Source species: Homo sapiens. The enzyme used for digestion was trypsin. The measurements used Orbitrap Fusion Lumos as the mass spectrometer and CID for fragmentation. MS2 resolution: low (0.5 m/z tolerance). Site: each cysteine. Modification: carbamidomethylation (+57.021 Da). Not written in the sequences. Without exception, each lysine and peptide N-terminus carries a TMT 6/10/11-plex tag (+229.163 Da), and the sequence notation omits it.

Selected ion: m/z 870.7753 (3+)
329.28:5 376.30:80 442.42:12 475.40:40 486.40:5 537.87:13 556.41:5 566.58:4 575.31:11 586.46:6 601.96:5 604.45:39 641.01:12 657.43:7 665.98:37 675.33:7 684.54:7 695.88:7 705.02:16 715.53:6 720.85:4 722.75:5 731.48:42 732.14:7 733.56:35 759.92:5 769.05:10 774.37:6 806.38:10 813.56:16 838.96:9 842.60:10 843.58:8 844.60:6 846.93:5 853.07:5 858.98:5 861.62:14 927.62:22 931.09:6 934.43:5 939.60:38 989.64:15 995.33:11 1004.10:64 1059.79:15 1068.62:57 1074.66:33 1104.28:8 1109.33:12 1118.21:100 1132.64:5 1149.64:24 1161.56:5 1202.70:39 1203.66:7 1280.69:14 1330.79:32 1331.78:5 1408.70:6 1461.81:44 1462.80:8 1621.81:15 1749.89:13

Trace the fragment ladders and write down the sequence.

With m/z 870.7753 and charge 3+, the precursor has a neutral mass of 2609.304 Da.

y ladder as read from the C-terminus, with water plus a proton (19.018) as the base:
y1 376.30: +357.28 = K(+229.16)
y2 475.40: +99.10 = V
y3 604.45: +129.05 = E
y4 733.56: +129.11 = E
y5 861.62: +128.06 = Q
y6 989.64: +128.02 = Q
y7 1149.64: +160.00 = C(+57.02)
y8 1280.69: +131.05 = M
y9 1408.70: +128.01 = Q
Gap from the last y ion to MH+: 1201.61 = a stretch of undetermined residues

The b series is read from the N-terminus and starts from a proton (1.007):
b1 329.28: +328.27 = V with the terminal +229.16
b2 442.42: +113.14 = L/I
b3 556.41: +113.99 = N
b4 684.54: +128.13 = Q
b5 813.56: +129.02 = E
b6 927.62: +114.06 = N
b7 1074.66: +147.04 = F
b8 1202.70: +128.04 = Q
b9 1330.79: +128.09 = Q
b10 1461.81: +131.02 = M
b11 1621.81: +160.00 = C(+57.02)
b12 1749.89: +128.08 = Q

Matched peptide: VINQENFQQMCQQEEVK. Calculated mass: 2609.298 Da. Note that the steps do not separate L from I.

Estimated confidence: secure
Assigned peaks: 376.30 is y1+, 475.40 is y2+, 604.45 is y3+, 733.56 is y4+, 861.62 is y5+, 989.64 is y6+, 1149.64 is y7+, 575.31 is y7++, 1280.69 is y8+, 641.01 is y8++, 1408.70 is y9+, 705.02 is y9++, 769.05 is y10++, 842.60 is y11++, 329.28 is b1+, 442.42 is b2+, 556.41 is b3+, 684.54 is b4+, 813.56 is b5+, 927.62 is b6+, 1074.66 is b7+, 537.87 is b7++, 1202.70 is b8+, 601.96 is b8++, 1330.79 is b9+, 665.98 is b9++, 1461.81 is b10+, 731.48 is b10++, 1621.81 is b11+, 1749.89 is b12+, 939.60 is b13++, 1004.10 is b14++, 1068.62 is b15++, 1118.21 is b16++, 586.46 is y3-H2O+, 715.53 is y4-H2O+, 695.88 is y9-H2O++, 759.92 is y10-H2O++, 995.33 is b14-H2O++, 1059.79 is b15-H2O++, 1109.33 is b16-H2O++, 1203.66 is b8+ iso1, 1331.78 is b9+ iso1, 1462.80 is b10+ iso1